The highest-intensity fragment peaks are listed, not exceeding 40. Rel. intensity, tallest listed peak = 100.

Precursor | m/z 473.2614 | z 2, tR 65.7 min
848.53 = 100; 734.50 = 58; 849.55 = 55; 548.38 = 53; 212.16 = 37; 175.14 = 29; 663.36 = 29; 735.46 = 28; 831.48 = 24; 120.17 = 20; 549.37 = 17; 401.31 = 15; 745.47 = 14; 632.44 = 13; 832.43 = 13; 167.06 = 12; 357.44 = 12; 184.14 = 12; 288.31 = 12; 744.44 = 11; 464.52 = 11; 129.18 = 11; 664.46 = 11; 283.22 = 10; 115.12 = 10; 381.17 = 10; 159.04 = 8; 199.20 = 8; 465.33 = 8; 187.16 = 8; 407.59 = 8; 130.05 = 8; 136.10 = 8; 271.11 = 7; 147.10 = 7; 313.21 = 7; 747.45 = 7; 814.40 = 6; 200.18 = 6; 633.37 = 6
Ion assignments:
mz,ion
175.14,y(1) +R
288.31,y(2) +L
401.31,y(3) +L
548.38,y(4) +F
663.36,y(5) +D
734.50,y(6) +A
848.53,y(7) +N
212.16,b(2) +PN
283.22,b(3) +A
271.11,y(2)-NH3
831.48,y(7)-NH3
381.17,b(4)-NH3
184.14,a(2)
464.52,p-H2O 2+
120.17,Imm-F
549.37,y(4) isotope
664.46,y(5) isotope
735.46,y(6) isotope
832.43,y(7)-NH3 isotope
849.55,y(7) isotope
Proposed sequence: PNADFLLR
Reliability: 0.99
Modifications: none
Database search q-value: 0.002
Neutral mass: 944.508 Da
Stretches of unproven order: none

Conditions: enzyme=trypsin. Measured on Orbitrap Fusion (HCD). The fragment scans are low resolution (about ±0.5 m/z).